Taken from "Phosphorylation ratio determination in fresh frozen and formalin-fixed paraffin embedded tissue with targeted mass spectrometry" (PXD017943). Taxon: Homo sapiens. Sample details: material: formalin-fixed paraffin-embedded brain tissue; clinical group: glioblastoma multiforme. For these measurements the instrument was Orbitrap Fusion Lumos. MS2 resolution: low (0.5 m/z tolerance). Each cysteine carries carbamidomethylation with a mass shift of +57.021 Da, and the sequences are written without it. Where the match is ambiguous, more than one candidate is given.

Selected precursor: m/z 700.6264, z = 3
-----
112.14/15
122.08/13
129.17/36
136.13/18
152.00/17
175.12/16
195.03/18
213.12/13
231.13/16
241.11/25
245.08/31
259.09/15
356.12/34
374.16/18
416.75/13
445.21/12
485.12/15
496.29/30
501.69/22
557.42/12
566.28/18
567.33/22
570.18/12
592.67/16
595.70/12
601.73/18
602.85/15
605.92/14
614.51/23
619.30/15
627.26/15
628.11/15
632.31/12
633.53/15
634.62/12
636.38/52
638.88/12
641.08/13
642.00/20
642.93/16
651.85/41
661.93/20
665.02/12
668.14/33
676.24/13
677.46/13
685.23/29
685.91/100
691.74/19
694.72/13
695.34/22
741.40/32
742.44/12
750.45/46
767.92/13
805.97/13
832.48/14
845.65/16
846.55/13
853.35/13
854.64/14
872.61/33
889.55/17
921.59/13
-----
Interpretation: EEDEEVS(ph)AELGHQAPSHR (0.99)
Formula: C82H127N26O37P
Calculated monoisotopic mass: 2098.8593 Da
From protein: Sarcoplasmic reticulum histidine-rich calcium-binding protein (HRC, P23327)
Neutral mass: 2098.857 Da
Peak identities:
  175.12 y1
  231.13 a2
  241.11 b2-H2O
  259.09 b2
  356.12 b3-H2O
  374.16 b3
  496.29 y4
  501.69 y9(2+)
  557.42 b10-H3PO4(2+) or y10-H2O(2+)
  566.28 y10(2+)
  567.33 y5
  601.73 y11(2+)
  632.31 b5
  636.38 y12-H3PO4(2+)
  668.14 precursor-H3PO4(3+)
  695.34 y6
  750.45 y14-H3PO4(2+)
  832.48 y7
  872.61 y16-H3PO4(2+)
  889.55 y8
  921.59 y16(2+)